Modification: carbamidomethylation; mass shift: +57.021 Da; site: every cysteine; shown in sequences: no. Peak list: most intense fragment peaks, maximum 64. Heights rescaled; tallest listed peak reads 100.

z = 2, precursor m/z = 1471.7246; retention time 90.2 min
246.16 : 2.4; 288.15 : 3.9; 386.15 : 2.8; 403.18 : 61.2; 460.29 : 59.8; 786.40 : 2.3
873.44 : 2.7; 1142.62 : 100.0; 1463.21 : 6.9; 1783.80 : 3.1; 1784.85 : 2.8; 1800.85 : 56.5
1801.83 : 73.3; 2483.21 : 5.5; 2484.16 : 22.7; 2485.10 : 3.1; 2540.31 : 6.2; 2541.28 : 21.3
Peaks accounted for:
246.16,y2 +AR
460.29,y4 +TL
873.44,y8
1142.62,y11 +GVL
288.15,b2 +RM
403.18,b3 +D
1800.85,b16
386.15,b3-17
1783.80,b16-17
1463.21,p-17^2
Peptide candidates:
  RMDSLLTSTYSSETLDGVLSPNDTLAR | 45%
  RMDSILTSTYSSETLDGVLSPNDTLAR | 45%
Measured neutral mass: 2941.435 Da

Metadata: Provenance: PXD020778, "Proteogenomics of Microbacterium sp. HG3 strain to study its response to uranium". The analysed material came from Microbacterium sp. The sample: strain: HG3. Protein digestion was performed with trypsin. Mass spectrometer used: Q Exactive HF.